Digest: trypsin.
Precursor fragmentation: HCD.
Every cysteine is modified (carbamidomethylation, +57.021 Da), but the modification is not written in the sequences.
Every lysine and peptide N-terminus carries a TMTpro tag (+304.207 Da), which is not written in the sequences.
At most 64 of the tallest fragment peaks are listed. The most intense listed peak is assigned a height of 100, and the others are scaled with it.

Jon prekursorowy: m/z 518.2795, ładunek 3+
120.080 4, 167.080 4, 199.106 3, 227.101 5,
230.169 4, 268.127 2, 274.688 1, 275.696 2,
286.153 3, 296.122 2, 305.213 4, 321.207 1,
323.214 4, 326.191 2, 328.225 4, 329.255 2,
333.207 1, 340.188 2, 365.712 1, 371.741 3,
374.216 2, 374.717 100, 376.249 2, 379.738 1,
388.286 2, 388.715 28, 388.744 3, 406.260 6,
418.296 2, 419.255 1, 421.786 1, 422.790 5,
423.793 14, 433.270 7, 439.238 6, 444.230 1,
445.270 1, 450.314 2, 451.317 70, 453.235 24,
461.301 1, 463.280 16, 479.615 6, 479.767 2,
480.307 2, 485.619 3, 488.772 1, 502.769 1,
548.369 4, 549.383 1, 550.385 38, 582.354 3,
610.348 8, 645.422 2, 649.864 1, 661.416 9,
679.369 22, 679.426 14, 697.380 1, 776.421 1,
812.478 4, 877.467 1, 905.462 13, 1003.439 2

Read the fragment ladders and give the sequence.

With a charge of 3+, the precursor at m/z 518.2795 amounts to 1551.817 Da as a neutral molecule.

Take water plus a proton (19.018) as the start and read the y series from the C-terminus:
y1 451.317: +432.299 = K(+304.21)
y2 550.385: +99.068 = V
y3 679.426: +129.041 = E
Spacing between the final y ion and MH+: 873.40 = a stretch that the mass alone does not identify

b ions: N-terminus first, starting mass one proton (1.007):
b1 406.260: +405.253 = T with the terminal +304.21
b2 463.280: +57.020 = G
b3 610.348: +147.068 = F
b(n) 1003.439: +393.091 = a stretch that the mass alone does not identify
From the last b ion to the whole peptide (MH+, less water): 531.37 = a gap (could be K(+304.21) + V, in either order)

b 610.348 plus y 679.426 differs from the neutral mass plus two protons by 264.06 = a stretch that the mass alone does not identify

Partial sequence: TGF(264.06 Da)EVK.

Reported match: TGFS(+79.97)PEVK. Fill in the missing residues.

The gap of 264.06 is S(+79.97)P, calculated 264.051.
Total: 1551.820 Da calculated, 1551.817 Da from the precursor.

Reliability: very high, 99%
Interpreted peaks:
120.080,F immonium
199.106,int(PE-CO)
227.101,int(PE)
275.696,y2++
305.213,intact tag
379.738,y4-H2O++
388.744,y4++
406.260,b1
445.270,b2-H2O
451.317,y1
463.280,b2
485.619,prec-H3PO4+++
550.385,y2
582.354,a3
610.348,b3
661.416,y3-H2O
679.369,b4-H3PO4
679.426,y3
776.421,b5-H3PO4
905.462,b6-H3PO4
1003.439,b6